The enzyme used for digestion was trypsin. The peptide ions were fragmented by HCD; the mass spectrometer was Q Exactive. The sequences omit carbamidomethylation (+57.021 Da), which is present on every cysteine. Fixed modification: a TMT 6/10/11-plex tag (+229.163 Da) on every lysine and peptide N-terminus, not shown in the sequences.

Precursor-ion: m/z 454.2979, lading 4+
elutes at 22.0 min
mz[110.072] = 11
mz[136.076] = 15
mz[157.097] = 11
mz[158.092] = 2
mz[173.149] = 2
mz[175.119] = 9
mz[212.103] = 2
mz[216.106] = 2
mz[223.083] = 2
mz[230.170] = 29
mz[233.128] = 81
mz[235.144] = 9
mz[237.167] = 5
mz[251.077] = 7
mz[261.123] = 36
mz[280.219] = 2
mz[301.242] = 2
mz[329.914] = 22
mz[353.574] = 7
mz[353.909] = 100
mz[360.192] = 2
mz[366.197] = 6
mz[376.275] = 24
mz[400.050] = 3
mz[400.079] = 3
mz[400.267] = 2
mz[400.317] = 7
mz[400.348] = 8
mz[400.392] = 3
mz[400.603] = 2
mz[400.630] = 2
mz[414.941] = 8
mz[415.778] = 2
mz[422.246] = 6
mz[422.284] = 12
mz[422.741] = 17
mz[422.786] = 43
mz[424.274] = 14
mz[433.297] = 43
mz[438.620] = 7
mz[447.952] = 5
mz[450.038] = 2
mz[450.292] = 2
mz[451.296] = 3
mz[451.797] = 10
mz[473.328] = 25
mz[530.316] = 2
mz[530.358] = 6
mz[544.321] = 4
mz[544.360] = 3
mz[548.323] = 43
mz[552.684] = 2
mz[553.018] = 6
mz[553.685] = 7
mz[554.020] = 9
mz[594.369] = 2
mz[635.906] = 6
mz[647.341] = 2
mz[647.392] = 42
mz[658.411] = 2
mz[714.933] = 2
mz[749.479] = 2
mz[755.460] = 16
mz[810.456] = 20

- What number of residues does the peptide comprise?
  Peptide length = 8 residues.

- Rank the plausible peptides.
  KKDPNAPK
Chance of being right: 98%
Other contenders: none in contention

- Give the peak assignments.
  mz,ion
230.170,cleaved tag
237.167,y2^2
353.909,b3^3
376.275,y1
424.274,b5^3
447.952,b6^3
450.038,precursor-NH3^4
450.292,precursor-NH3^4 iso1
473.328,y2
530.358,b3^2
544.360,y3
635.906,b5^2
658.411,y4
755.460,y5